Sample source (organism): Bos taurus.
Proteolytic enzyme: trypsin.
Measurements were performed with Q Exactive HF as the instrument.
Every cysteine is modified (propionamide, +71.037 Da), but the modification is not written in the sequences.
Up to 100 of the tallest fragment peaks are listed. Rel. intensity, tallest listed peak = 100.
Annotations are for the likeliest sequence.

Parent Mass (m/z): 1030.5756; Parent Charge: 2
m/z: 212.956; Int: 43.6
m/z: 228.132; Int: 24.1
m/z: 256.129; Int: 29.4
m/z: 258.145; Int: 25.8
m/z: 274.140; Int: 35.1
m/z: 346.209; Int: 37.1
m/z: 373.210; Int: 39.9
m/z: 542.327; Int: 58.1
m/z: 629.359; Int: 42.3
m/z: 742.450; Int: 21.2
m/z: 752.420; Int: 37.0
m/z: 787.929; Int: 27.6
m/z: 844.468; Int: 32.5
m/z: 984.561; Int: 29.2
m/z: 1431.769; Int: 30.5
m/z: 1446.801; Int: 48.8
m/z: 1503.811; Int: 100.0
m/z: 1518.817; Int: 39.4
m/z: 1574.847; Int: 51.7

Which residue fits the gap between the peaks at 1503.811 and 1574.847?
The residue mass of alanine (A) is 71.037, which matches the gap of 71.036.

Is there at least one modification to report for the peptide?
No modification to report.

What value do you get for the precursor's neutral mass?
2059.137 Da, obtained as 2 × (m/z − 1.00728).

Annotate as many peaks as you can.
346.209 is y3, 542.327 is y5, 629.359 is y6, 742.450 is y7, 984.561 is y9, 1446.801 is y13, 1503.811 is y14, 752.420 is y14^2, 1574.847 is y15, 787.929 is y15^2, 844.468 is y16^2, 274.140 is b3, 373.210 is b4, 1431.769 is b14, 1518.817 is b15, 258.145 is y2-NH3, 256.129 is b3-H2O

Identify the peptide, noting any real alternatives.
SSVVLAGPEHVELLSPVAQK
Posterior probability: 99%

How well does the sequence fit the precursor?
The calculated m/z is 1030.5730, so the error is +2.6 ppm.

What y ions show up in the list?
y3, y5, y6, y7, y9, y13, y14, y15 and y16.